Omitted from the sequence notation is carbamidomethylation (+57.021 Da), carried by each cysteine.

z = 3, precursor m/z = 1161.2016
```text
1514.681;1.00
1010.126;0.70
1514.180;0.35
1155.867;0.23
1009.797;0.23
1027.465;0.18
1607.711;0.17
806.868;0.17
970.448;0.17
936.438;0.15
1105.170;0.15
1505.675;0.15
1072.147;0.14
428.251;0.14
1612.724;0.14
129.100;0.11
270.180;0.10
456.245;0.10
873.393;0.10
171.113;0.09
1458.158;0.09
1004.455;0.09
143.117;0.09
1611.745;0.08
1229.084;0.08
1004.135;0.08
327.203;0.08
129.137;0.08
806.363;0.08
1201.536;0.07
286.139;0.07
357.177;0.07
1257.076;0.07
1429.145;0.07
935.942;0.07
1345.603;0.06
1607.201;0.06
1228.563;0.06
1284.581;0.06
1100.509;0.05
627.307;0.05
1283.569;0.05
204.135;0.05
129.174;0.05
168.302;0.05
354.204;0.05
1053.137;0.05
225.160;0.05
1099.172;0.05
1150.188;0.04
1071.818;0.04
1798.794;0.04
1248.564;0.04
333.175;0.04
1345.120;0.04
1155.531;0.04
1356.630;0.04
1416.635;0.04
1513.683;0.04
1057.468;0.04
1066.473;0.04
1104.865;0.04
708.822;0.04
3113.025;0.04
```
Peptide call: none found
Precursor neutral mass: 3480.583 Da

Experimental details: Species sampled: Rattus norvegicus. Experimental condition: material: decellularized polycaprolactone fiber reinforced biotube. Digested with trypsin. The measurements used Orbitrap Fusion as the mass spectrometer and HCD for fragmentation.